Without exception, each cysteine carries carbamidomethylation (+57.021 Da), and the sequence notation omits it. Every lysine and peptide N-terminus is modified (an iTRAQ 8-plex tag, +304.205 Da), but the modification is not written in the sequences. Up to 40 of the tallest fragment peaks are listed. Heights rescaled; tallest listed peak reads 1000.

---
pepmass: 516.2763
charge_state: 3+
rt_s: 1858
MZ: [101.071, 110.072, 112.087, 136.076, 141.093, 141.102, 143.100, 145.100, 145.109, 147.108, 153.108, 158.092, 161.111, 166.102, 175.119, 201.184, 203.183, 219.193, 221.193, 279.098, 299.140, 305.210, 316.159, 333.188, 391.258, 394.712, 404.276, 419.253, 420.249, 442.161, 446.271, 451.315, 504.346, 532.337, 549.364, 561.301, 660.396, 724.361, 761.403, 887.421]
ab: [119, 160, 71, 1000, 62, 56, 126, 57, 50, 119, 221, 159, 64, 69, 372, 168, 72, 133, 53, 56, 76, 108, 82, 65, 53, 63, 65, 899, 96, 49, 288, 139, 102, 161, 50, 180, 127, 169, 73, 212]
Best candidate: NLQYYDLSAR
Confidence in the match: 0.99
Modifications: only the fixed ones
Calculated mass: 1545.8094 Da
Mass error: -1.5 ppm
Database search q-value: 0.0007
Protein: GTP-binding nuclear protein (PCOR1329_LOCUS83399, A0ABN9YB24)
Protein positions: 138-147
Precursor neutral mass: 1545.807 Da
Residues the ladder does not order: S8-A9
Interpreted peaks: imm Y at 136.076 | b1 at 419.253 | y1 at 175.119 | y4 at 446.271 | y7 at 887.421 | y5 at 561.301 | y6 at 724.361 | b2 at 532.337 | y1-NH3 at 158.092 | b3 at 660.396 | imm Q at 101.071 | whole tag at 305.210 | a2 at 504.346 | y3-NH3 at 316.159 | imm R-NH3 at 112.087 | y3 at 333.188 | int. YD at 279.098 | a1 at 391.258 | int. YYD at 442.161

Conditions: The biological material was derived from Prorocentrum donghaiense. The study asks how temperature changes the proteome of the marine dinoflagellate Prorocentrum donghaiense. Cultures were acclimated semi-continuously at 19, 22, 25 and 28 °C, and two biological replicates per temperature were combined in one iTRAQ 8-plex set that was fractionated before LC-MS/MS. The proteins were cleaved with trypsin. Fragment spectra were generated by HCD and measured on Q Exactive.